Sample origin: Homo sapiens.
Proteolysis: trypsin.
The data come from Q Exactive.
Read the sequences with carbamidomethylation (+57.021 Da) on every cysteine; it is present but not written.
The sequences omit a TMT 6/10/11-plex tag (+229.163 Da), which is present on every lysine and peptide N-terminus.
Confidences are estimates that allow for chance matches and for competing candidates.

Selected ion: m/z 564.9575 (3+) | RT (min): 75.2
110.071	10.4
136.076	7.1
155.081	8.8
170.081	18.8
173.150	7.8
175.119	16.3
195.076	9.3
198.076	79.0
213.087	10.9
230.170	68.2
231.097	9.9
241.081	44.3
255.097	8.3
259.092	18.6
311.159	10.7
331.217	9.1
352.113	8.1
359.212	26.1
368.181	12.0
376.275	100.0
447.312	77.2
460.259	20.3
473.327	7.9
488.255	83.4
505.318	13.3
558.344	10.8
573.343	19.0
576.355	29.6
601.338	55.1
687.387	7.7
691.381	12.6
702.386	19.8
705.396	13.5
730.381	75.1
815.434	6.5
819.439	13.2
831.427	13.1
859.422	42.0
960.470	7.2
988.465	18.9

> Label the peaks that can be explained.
{"376.275": "y1 +K", "447.312": "y2 +A", "576.355": "y3 +E", "705.396": "y4 +E", "359.212": "b1 +E", "488.255": "b2 +Q(deam)", "601.338": "b3 +L", "730.381": "b4 +E", "859.422": "b5 +E", "988.465": "b6 +E", "558.344": "y3-H2O", "687.387": "y4-H2O", "331.217": "a1", "460.259": "a2", "573.343": "a3", "702.386": "a4", "831.427": "a5", "960.470": "a6", "231.097": "EE-CO internal", "241.081": "EE-H2O internal", "259.092": "EE internal", "230.170": "whole tag"}

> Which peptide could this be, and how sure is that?
EQ(deam)LEEEEEAK
Certainty: firm
Other possibilities: none

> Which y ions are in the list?
y1, y2, y3 and y4.

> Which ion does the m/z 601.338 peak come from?
m/z 601.338 is labelled b3, which refers to the first 3 residues (EQL), charge 1+.